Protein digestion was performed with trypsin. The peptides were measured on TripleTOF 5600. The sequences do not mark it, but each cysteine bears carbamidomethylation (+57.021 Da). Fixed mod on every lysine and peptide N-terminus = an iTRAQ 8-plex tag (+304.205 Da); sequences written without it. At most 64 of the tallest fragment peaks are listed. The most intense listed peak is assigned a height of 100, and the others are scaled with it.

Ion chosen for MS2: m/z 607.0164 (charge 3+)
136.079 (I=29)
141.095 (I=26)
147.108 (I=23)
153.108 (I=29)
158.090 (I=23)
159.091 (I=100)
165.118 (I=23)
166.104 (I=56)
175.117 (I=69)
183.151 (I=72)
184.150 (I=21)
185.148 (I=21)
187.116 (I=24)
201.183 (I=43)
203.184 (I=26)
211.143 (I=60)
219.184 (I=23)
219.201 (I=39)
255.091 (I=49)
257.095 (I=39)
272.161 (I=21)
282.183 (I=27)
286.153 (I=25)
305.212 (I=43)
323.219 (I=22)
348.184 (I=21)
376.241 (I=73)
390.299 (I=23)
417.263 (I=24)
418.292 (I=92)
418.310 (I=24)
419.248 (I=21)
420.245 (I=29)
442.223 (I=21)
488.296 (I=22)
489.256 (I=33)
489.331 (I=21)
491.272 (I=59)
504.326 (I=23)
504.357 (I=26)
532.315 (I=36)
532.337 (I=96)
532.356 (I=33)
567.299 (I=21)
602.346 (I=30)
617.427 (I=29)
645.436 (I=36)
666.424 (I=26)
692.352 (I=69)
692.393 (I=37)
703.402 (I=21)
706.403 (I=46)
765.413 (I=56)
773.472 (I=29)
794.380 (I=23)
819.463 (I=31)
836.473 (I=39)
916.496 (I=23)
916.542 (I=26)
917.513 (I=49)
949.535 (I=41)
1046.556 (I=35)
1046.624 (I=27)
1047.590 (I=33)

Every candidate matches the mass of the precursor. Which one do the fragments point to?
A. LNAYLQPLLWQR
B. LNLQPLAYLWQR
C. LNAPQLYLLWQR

It is B, LNLQPLAYLWQR. Compare the matched b and y ions: 5 for A, 9 for B and 5 for C.

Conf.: 90%
Assigned peaks: 158.090 y1-NH3, 159.091 immonium W, 175.117 y1, 282.183 internal-PLA, 286.153 y2-NH3, 305.212 intact tag, 390.299 a1, 418.292 b1, 489.256 y3, 532.337 b2, 602.346 y4, 617.427 a3, 645.436 b3, 765.413 y5, 773.472 b4, 949.535 y7